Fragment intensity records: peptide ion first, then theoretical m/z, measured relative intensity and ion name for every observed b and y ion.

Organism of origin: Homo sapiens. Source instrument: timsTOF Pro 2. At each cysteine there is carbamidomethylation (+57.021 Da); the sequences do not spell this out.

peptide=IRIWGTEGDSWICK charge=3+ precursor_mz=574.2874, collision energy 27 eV
1152.499(29) "y10"
1115.548(34) "b10"
1095.478(24) "y9"
1028.516(25) "b9"
994.430(48) "y8"
913.489(38) "b8"
865.387(37) "y7"
856.468(13) "b7"
808.366(61) "y6"
804.385(48) "y13²⁺"
727.425(39) "b6"
693.339(28) "y5"
626.377(82) "b5"
606.307(51) "y4"
569.356(50) "b4"
548.242(45) "y9²⁺"
514.762(64) "b9²⁺"
433.197(68) "y7²⁺"
420.228(69) "y3"
404.687(44) "y6²⁺"
364.216(64) "b6²⁺"
307.143(100) "y2"

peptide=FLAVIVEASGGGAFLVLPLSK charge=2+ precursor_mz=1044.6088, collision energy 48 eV
1158.688(50) "y12"
1044.572(9) "b11"
930.529(100) "b9"
557.366(83) "y5"
544.349(58) "b5"
444.282(59) "y4"

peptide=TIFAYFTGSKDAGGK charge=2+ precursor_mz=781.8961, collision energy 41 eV
1461.737(15) "y14"
1348.653(15) "y13"
1231.599(19) "b11"
1201.585(40) "y12"
1130.548(77) "y11"
1116.572(22) "b10"
967.484(100) "y10"
844.424(14) "b7"
820.416(64) "y9"
743.376(25) "b6"
719.368(99) "y8"
596.308(32) "b5"
575.315(33) "y6"
447.220(39) "y5"
433.245(37) "b4"
362.207(65) "b3"
332.193(49) "y4"
261.156(41) "y3"
215.139(44) "b2"

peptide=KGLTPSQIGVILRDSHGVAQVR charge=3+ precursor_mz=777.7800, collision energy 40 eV
1237.676(37) "y11"
1102.119(49) "y21²⁺"
1094.657(21) "b11"
1079.111(23) "b21²⁺"
1073.608(32) "y20²⁺"
1017.066(28) "y19²⁺"
966.542(100) "y18²⁺"
965.547(37) "b19²⁺"
853.464(10) "y8"
810.471(42) "y15²⁺"
766.432(35) "y7"
753.929(50) "y14²⁺"
712.399(32) "b7"
682.425(47) "b13²⁺"
427.236(51) "y8²⁺"
400.255(41) "b4"
299.208(30) "b3"

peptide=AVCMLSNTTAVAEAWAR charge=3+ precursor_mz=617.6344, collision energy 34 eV
1049.475(43) "b10"
974.505(87) "y9"
873.458(73) "y8"
802.421(76) "y7"
776.343(46) "b7"
703.352(100) "y6"
632.315(76) "y5"
575.268(40) "b5"
503.272(60) "y4"
432.235(36) "y3"
331.143(55) "b3"

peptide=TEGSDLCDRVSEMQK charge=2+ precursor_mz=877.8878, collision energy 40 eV
1608.663(21) "b14"
992.483(55) "y8"
877.456(100) "y7"
603.262(67) "b6"
535.254(25) "y4"
406.212(64) "y3"

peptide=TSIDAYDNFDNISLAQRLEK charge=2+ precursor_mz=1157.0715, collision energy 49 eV
1662.845(59) "y14"
1369.591(47) "b12"
944.552(80) "y8"
766.325(100) "b7"
744.436(72) "y6"
673.399(11) "y5"

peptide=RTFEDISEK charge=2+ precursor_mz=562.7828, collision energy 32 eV
978.453(33) "b8"
968.457(4) "y8"
867.409(27) "y7"
849.410(39) "b7"
762.378(19) "b6"
720.341(28) "y6"
649.294(100) "b5"
591.298(27) "y5"
534.267(23) "b4"
476.271(17) "y4"
363.187(21) "y3"
276.155(27) "y2"

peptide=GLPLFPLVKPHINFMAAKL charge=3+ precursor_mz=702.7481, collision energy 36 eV
1368.782(5) "y12"
1269.714(16) "y11"
1141.619(40) "y10"
968.566(51) "y17²⁺"
920.039(53) "y16²⁺"
863.497(31) "y15²⁺"
794.423(41) "y7"
789.963(100) "y14²⁺"
741.437(69) "y13²⁺"
684.895(44) "y12²⁺"
680.380(22) "y6"
635.360(29) "y11²⁺"
625.371(47) "b6"
571.313(57) "y10²⁺"
533.312(38) "y5"
528.318(31) "b5"
454.257(13) "y8²⁺"
381.250(26) "b4"
331.234(42) "y3"
268.166(48) "b3"

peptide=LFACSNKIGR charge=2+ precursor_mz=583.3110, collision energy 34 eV
1052.531(6) "y9"
905.462(100) "y8"
834.425(27) "y7"
674.394(23) "y6"
587.362(5) "y5"
492.228(20) "b4"
473.319(27) "y4"
345.224(17) "y3"
332.197(10) "b3"
261.160(24) "b2"

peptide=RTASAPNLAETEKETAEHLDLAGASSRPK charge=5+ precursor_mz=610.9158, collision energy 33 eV
1451.760(14) "y14"
1234.125(21) "y23²⁺"
1120.561(35) "y21²⁺"
1114.621(18) "y11"
1112.569(49) "b11"
1001.537(25) "y10"
905.476(44) "y17²⁺"
900.442(15) "b17²⁺"
886.510(38) "y9"
882.479(23) "b9"
841.429(25) "y16²⁺"
811.442(29) "b8"
800.402(18) "b15²⁺"
776.908(30) "y15²⁺"
773.426(37) "y8"
726.384(29) "y14²⁺"
702.389(33) "y7"
698.358(68) "b7"
685.357(25) "b13²⁺"
645.368(25) "y6"
626.344(37) "y12²⁺"
621.310(22) "b12²⁺"
574.331(52) "y5"
557.814(45) "y11²⁺"
506.265(30) "b10²⁺"
501.272(26) "y10²⁺"
487.299(45) "y4"
487.262(100) "b5"
441.743(53) "b9²⁺"
416.225(48) "b4"
351.698(42) "y7²⁺"

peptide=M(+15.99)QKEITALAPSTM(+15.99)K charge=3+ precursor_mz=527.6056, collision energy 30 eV
1002.529(58) "b9"
931.492(38) "b8"
834.439(26) "y8"
818.408(70) "b7"
763.402(92) "y7"
650.318(45) "y6"
646.323(27) "b5"
579.281(100) "y5"
533.239(33) "b4"
482.228(53) "y4"
409.707(53) "b7²⁺"
395.196(36) "y3"
290.144(55) "y5²⁺"